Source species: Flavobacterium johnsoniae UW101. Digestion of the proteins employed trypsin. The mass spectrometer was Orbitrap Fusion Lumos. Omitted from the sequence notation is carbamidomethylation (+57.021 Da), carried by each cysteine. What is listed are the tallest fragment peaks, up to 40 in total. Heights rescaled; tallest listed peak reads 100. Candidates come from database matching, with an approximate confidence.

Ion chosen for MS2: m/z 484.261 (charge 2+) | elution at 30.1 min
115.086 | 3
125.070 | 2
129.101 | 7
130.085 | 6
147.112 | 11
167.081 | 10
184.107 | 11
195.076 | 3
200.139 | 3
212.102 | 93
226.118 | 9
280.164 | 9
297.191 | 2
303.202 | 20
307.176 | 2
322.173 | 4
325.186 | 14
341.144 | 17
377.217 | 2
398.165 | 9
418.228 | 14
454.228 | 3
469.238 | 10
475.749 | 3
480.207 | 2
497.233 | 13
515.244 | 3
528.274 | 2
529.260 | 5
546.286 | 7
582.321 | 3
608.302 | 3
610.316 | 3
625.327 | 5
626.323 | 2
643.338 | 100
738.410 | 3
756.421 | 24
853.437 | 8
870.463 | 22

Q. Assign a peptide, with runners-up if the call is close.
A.
* PNLPQDGVK, probability 99%

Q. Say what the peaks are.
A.
y1-H2O: 129.101
y1-NH3: 130.085
y1: 147.112
a2: 184.107
b2-NH3: 195.076
b2: 212.102
int PQ: 226.118
a3: 297.191
y3: 303.202
b3-H2O: 307.176
y6^2: 322.173
b3: 325.186
int PQD: 341.144
int PQDG: 398.165
y4: 418.228
int LPQD: 454.228
precursor-NH3^2: 475.749
int PQDGV: 497.233
y5-H2O: 528.274
y5-NH3: 529.260
y5: 546.286
y6-H2O: 625.327
y6: 643.338
y7-H2O: 738.410
y7: 756.421
y8-NH3: 853.437
y8: 870.463

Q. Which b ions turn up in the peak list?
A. b2 and b3.

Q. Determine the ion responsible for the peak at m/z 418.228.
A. The peak at m/z 418.228 is the ion y4, which here means the last 4 residues (DGVK), charge 1+.